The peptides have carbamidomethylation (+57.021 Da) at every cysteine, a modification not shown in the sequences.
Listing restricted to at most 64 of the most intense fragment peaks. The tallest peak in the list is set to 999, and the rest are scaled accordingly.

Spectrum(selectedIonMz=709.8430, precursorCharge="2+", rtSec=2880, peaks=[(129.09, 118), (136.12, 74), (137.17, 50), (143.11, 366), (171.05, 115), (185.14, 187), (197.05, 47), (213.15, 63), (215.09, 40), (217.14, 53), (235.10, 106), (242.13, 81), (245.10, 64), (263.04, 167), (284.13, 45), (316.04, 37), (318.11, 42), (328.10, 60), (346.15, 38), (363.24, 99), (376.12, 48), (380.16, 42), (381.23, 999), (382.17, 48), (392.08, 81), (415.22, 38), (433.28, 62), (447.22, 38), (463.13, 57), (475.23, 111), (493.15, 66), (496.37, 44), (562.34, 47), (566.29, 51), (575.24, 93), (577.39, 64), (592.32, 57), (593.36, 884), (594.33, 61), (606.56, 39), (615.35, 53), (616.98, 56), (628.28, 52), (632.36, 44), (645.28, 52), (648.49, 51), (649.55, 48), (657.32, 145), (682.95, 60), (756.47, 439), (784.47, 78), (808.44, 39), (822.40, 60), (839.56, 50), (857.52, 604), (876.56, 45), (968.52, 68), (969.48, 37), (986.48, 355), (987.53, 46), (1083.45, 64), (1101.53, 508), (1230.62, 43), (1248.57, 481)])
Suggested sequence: AVFDETYPDPVR[Label:13C(6)15N(4)]
Estimated probability: 99%
Mods: a heavy SILAC label on R12
Precursor error: -2.7 ppm
Organism: Homo sapiens
Order taken from the database: A1-V2
Peak labels: 185.14 y1 +R[Label:13C(6)15N(4)] | 284.13 y2 +V | 381.23 y3 +P | 496.37 y4 +D | 593.36 y5 +P | 756.47 y6 +Y | 857.52 y7 +T | 986.48 y8 +E | 1101.53 y9 +D | 1248.57 y10 +F | 171.05 b2 +AV | 318.11 b3 +F | 433.28 b4 +D | 562.34 b5 +E | 363.24 y3-H2O | 575.24 y5-H2O | 968.52 y8-H2O | 1083.45 y9-H2O | 1230.62 y10-H2O | 415.22 b4-H2O | 645.28 b6-H2O | 808.44 b7-H2O | 143.11 a2 | 136.12 imm(Y) | 382.17 y3 M+1 | 594.33 y5 M+1 | 987.53 y8 M+1

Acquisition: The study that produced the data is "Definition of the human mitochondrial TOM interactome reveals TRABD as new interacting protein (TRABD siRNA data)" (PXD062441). Taxonomy: Homo sapiens. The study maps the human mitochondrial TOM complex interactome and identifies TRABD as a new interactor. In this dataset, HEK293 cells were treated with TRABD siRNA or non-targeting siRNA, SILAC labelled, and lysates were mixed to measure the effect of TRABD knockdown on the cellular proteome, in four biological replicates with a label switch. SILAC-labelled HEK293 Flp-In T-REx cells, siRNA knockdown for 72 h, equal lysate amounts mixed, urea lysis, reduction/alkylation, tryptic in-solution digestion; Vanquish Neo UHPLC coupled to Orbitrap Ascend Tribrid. Sample details: strain: HEK293 Flp-In T-REx; material: whole cell lysate; medium: SILAC DMEM high glucose with 10% dialyzed FBS; time: 72 h after siRNA transfection; silac mix: TRABD siRNA versus non-targeting siRNA. Peptides were produced with trypsin as the protease. The peptide ions were fragmented by HCD; the mass spectrometer was Orbitrap Ascend. MS2 resolution: low (0.5 m/z tolerance).